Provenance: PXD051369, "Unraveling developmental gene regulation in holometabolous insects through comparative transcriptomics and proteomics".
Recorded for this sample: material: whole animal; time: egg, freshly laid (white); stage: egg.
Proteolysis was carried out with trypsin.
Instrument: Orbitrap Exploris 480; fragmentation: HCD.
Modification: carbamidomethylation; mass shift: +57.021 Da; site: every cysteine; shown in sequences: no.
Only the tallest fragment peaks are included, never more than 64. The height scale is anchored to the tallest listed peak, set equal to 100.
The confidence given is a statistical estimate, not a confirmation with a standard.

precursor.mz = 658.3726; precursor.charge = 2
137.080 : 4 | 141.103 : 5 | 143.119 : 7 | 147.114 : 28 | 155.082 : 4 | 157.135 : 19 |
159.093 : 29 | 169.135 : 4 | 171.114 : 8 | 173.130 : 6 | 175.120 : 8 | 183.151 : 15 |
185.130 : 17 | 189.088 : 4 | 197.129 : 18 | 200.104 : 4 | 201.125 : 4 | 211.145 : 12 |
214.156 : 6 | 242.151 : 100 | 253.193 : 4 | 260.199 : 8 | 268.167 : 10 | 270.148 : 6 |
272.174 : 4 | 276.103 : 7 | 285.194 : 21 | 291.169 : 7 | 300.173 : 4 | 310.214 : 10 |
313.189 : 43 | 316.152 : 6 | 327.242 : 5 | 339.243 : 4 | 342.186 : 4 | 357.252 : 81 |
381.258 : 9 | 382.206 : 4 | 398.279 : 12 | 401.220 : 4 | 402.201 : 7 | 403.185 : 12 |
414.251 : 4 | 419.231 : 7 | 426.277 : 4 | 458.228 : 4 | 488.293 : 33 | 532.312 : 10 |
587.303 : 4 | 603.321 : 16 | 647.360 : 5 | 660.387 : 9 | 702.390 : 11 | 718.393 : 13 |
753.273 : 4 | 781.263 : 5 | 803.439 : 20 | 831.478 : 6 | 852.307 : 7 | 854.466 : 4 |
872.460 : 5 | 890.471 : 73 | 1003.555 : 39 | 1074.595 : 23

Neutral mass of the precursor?
1314.731 Da [(m/z − 1.00728) × 2].

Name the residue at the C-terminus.
Residue: lysine (K).

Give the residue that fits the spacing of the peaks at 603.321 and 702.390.
gap=99.069; residue=valine (V); residue mass=99.068

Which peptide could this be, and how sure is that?
AGLALSTVDMPIK
Probability correct: 99%

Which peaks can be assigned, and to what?
143.119 int(GL-CO)
147.114 y1
157.135 int(LA-CO)
171.114 int(GL)
173.130 int(LS-CO)
183.151 int(PI-CO)
185.130 int(LA)
189.088 int(ST)
201.125 int(LS)
211.145 int(PI)
214.156 a3
242.151 b3
260.199 y2
285.194 a4
313.189 b4
316.152 int(TVD)
339.243 y3-H2O
342.186 int(MPI)
357.252 y3
398.279 a5
403.185 int(STVD)
426.277 b5
488.293 y4
603.321 y5
702.390 y6
803.439 y7
872.460 y8-H2O
890.471 y8
1003.555 y9
1074.595 y10

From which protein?
Eukaryotic translation initiation factor 2 subunit 1 (693063, Q4TTE0), residues 212 to 224.